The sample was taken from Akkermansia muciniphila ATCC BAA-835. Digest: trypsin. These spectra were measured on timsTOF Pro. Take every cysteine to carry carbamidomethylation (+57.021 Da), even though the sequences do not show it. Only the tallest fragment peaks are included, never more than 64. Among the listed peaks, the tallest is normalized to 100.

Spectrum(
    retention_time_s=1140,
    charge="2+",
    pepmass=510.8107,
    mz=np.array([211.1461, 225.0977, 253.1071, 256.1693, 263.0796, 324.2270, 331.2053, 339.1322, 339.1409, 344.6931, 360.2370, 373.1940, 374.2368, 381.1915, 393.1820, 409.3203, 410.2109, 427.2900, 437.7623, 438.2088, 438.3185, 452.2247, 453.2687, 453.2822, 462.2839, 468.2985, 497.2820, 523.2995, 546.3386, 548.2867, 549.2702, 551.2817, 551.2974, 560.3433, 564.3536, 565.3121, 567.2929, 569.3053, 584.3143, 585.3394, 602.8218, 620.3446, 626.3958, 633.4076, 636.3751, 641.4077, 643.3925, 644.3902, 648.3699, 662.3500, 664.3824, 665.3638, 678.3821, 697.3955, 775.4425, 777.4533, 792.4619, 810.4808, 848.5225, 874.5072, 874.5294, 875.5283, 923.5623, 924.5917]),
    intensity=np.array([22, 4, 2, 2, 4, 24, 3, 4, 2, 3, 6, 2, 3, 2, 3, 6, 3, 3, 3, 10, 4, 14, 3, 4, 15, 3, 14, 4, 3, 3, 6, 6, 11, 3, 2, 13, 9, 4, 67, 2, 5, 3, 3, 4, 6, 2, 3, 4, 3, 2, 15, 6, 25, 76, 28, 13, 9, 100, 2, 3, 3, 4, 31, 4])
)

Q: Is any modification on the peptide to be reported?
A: No, none to report.

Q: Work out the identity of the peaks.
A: y4 = 497.28, y5 = 584.31, y6 = 697.40, y7 = 810.48, y8 = 923.56, y8^2 = 462.28, b2 = 211.15, b3 = 324.23, b6^2 = 331.21, b7 = 775.44, b8 = 874.51, b8^2 = 437.76, y5-NH3 = 567.29, y7-H2O = 792.46, y8-H2O^2 = 453.28, b6-H2O = 643.39, int SH = 225.10, int SHN = 339.14, int LLLS = 427.29, int SHNV = 438.21, int LSHN = 452.22

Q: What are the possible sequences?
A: PLLLSHNVK
ID confidence: confident